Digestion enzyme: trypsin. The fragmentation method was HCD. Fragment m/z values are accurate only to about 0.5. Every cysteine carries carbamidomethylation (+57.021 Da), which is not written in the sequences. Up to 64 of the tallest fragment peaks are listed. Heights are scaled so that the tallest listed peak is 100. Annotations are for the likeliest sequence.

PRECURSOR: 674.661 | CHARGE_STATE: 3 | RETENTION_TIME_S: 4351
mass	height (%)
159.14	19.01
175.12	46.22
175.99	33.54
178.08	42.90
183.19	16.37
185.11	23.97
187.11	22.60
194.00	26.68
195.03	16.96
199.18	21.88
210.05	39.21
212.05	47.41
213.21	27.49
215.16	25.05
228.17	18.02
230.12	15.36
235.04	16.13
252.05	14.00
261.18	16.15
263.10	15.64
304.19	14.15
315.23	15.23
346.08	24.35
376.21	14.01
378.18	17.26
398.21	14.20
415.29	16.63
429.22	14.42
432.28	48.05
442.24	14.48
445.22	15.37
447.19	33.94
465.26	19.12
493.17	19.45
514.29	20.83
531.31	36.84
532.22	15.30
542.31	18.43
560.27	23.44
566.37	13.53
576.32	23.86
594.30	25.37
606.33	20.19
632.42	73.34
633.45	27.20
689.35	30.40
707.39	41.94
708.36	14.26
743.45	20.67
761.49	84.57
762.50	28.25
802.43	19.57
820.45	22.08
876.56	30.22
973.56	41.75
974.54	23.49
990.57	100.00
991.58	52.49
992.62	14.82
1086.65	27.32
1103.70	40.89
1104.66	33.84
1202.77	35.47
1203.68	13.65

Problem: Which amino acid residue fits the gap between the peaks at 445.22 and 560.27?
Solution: Difference 115.05, in line with aspartate (D) (residue mass 115.03).

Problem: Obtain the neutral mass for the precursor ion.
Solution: The neutral mass is 2020.961 Da, from (m/z − 1.00728) × 3.

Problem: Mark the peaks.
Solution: {"y1": 175.12, "y2": 304.19, "y3": 432.28, "y4": 531.31, "y5": 632.42, "y6": 761.49, "y7": 876.56, "y8": 990.57, "y9": 1103.70, "y10": 1202.77, "b2": 215.16, "b4": 445.22, "b5": 560.27, "b6": 707.39, "b7": 820.45, "y3-NH3": 415.29, "y6-H2O": 743.45, "y9-NH3": 1086.65, "b5-H2O": 542.31, "b6-H2O": 689.35, "b7-H2O": 802.43, "y4 M+1": 532.22, "y5 M+1": 633.45, "b6 M+1": 708.36, "y6 M+1": 762.50, "y8 M+1": 991.58, "y9 M+1": 1104.66, "y10 M+1": 1203.68}

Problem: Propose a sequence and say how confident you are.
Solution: LTDDDFIVLNDETVQER [99%]

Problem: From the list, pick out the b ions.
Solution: b2, b4, b5, b6 and b7.

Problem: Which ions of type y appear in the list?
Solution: y1, y2, y3, y4, y5, y6, y7, y8, y9 and y10.

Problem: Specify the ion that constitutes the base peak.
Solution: At m/z 990.57 the ion is y8, which denotes the last 8 residues (NDETVQER), charge 1+.